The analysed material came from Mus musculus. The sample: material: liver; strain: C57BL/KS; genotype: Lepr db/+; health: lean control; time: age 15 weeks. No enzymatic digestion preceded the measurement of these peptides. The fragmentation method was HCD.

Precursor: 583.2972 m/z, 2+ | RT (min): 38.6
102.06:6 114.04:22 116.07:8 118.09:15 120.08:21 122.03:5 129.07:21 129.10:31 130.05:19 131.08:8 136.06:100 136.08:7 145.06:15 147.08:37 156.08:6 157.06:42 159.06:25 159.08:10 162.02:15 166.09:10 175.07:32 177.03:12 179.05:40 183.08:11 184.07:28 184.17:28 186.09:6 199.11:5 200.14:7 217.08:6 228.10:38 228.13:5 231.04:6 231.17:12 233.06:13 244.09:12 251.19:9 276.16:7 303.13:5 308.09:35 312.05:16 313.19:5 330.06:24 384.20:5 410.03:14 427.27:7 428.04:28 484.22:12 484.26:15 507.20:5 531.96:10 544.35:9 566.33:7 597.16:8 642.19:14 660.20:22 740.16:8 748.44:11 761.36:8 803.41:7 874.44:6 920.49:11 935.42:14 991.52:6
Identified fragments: 118.09 -> y1, 231.17 -> y2, 544.35 -> y5, 748.44 -> y7, 920.49 -> y9, 991.52 -> y10, 175.07 -> b2, 303.13 -> b4, 935.42 -> b10, 157.06 -> b2-H2O, 228.10 -> b3-H2O, 147.08 -> a2, 244.09 -> int. AGD, 427.27 -> int. KANL, 120.08 -> F immonium
Interpretation: SSAGDGFKANLV
Estimated confidence: firm, 99%
Modified residues: none
Chemical formula: C50H80N14O18
Calculated monoisotopic mass: 1164.5775 Da
Precursor error: +2.0 ppm
Share of listed intensity explained: 27%
Bond coverage: 7 of 11
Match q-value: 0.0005
Source protein: Sterol carrier protein 2 (Scp2, P32020)
Protein positions: 425-436
Taxon: Mus musculus
Neutral mass: 1164.580 Da